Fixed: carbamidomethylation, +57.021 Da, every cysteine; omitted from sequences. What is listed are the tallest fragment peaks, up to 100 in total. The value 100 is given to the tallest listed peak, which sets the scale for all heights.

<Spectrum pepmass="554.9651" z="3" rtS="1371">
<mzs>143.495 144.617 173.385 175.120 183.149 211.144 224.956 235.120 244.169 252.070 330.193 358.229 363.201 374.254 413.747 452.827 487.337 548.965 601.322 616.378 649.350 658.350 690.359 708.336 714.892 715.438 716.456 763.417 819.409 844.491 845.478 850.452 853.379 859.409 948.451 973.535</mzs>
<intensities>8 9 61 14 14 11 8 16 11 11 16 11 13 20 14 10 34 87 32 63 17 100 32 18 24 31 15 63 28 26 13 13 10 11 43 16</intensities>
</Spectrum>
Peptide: HPLPSSAEQ(+0.98)VELAKR 99%
Calculated monoisotopic mass: 1661.8737 Da
Mass error: -0.1 ppm
Intensity explained: 71%
Source protein: RNA polymerase sigma factor SigA (sigA, A0A0D8FTL8)
Species: Ferrimicrobium acidiphilum
Measured neutral mass: 1661.873 Da
Peak annotations: 175.120 [y1 +R], 374.254 [y3 +AK], 487.337 [y4 +L], 244.169 [y4++], 616.378 [y5 +E], 358.229 [y6++ +V], 844.491 [y7 +Q(+0.98)], 973.535 [y8 +E], 658.350 [y12++], 714.892 [y13++ +L], 763.417 [y14++ +P], 235.120 [b2 +HP], 690.359 [b7], 819.409 [b8 +E], 948.451 [b9 +Q(+0.98)], 413.747 [y7-H2O++], 649.350 [y12-H2O++], 330.193 [b3-H2O], 548.965 [p-H2O+++], 183.149 [int PL-CO], 211.144 [int PL]

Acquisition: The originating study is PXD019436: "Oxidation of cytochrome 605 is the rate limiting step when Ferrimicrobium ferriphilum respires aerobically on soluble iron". Organism: Ferrimicrobium acidiphilum DSM 19497. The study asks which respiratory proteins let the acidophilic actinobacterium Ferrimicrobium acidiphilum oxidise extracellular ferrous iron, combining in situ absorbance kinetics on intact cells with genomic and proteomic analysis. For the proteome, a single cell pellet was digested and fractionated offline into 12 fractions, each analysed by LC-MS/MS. For digestion, trypsin was used. The fragmentation method was HCD, and the measurements were made on Orbitrap Fusion.